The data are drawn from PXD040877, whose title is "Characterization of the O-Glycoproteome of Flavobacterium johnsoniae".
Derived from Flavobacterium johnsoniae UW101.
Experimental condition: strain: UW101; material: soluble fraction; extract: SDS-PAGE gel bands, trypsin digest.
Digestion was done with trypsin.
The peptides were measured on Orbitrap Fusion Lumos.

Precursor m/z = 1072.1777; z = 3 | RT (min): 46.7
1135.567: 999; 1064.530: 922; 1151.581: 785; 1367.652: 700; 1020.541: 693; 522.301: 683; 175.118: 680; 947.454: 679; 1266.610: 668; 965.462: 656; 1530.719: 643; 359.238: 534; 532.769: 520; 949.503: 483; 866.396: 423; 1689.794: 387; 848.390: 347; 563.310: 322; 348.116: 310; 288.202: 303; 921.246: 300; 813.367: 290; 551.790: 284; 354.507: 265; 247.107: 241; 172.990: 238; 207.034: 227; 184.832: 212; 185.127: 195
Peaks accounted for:
175.118  y1
288.202  y2
359.238  y3
522.301  y4
949.503  y8
1020.541  y9
1151.581  y10
1266.610  y11
1367.652  y12
1530.719  y13
866.396  b8
965.462  b9
1064.530  b10
532.769  b10++
1135.567  b11
848.390  b8-H2O
947.454  b9-H2O
185.127  internal AI
Interpretation: ADVIHDNTVVAIDYSAYTDMANEALYAIR (confident)
Mods: none | Formula: C141H216N36O48S | Calculated monoisotopic mass: 3213.5288 Da | Bonds covered: 14 of 28 | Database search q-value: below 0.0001 | Source protein: Molybdopterin synthase catalytic subunit (Fjoh_4638, A5FAY7) | Residues: 41-69 | Observed mass: 3213.511 Da